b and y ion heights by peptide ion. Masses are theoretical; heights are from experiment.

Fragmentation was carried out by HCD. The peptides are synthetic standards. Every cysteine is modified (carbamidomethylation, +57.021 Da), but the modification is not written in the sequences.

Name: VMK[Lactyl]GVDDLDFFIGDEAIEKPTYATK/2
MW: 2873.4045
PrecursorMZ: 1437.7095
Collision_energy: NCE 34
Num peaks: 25
147.113 4 y1
231.116 7 b2
248.160 12 y2
319.198 9 y3
431.232 32 b3
482.261 16 y4
488.254 25 b4
583.309 7 y5
587.322 11 b5
680.361 100 y6
702.349 5 b6
808.456 38 y7
817.376 5 b7
930.460 4 b8
937.499 21 y8
1050.583 10 y9
1121.620 16 y10
1192.555 5 b10
1250.663 14 y11
1365.690 6 y12
1422.711 39 y13
1535.795 14 y14
1682.864 12 y15
1829.932 4 y16
1944.959 6 y17

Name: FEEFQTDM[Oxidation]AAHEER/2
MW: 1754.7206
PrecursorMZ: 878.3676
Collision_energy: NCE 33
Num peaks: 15
175.119 72 y1
277.118 100 b2
304.162 42 y2
406.161 73 b3
433.204 35 y3
538.227 14 y9++
553.229 18 b4
570.263 45 y4
641.300 42 y5
712.337 27 y6
859.373 37 y7
974.400 33 y8
1075.447 53 y9
1203.506 31 y10
1350.574 17 y11

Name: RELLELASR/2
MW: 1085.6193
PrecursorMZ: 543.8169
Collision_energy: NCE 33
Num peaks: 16
175.119 100 y1
262.151 8 y2
286.151 13 b2
288.161 5 y5++
333.188 9 y3
399.235 9 b3
446.272 62 y4
512.319 15 b4
575.315 15 y5
641.362 90 b5
688.399 30 y6
754.446 47 b6
801.483 61 y7
825.483 56 b7
912.515 56 b8
930.525 84 y8

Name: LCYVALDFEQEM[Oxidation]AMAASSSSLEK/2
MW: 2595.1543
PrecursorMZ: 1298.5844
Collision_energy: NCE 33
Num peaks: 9
147.113 35 y1
276.155 36 y2
389.239 25 y3
476.271 29 y4
563.304 26 y5
650.336 30 y6
737.368 50 y7
808.405 39 y8
879.442 100 y9

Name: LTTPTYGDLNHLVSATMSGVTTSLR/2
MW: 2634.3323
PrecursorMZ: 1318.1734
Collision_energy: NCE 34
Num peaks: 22
175.119 27 y1
215.139 5 b2
288.203 7 y2
476.283 9 y4
577.330 19 y5
733.420 8 y7
820.452 19 y8
951.491 19 y18++
951.493 19 y9
1052.541 31 y10
1123.578 22 y11
1160.584 21 y22++
1210.610 100 y12
1213.585 16 b11
1309.678 87 y13
1326.669 10 b12
1422.762 47 y14
1425.737 8 b13
1559.821 33 y15
1673.864 17 y16
1786.948 10 y17
1959.948 10 b19

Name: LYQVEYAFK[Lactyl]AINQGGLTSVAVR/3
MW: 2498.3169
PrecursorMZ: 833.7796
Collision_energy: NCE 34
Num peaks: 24
175.119 31 y1
274.187 8 y2
277.155 17 b2
345.224 19 y3
405.213 34 b3
444.293 10 y4
504.282 9 b4
531.325 29 y5
607.808 2 b9++
632.373 41 y6
633.324 7 b5
745.457 14 y7
796.388 6 b6
802.478 34 y8
849.430 2 b14++
859.500 100 y9
867.425 11 b7
987.558 39 y10
1014.493 14 b8
1101.601 77 y11
1113.576 8 b20++
1214.685 18 y12
1285.722 22 y13
1485.838 3 y14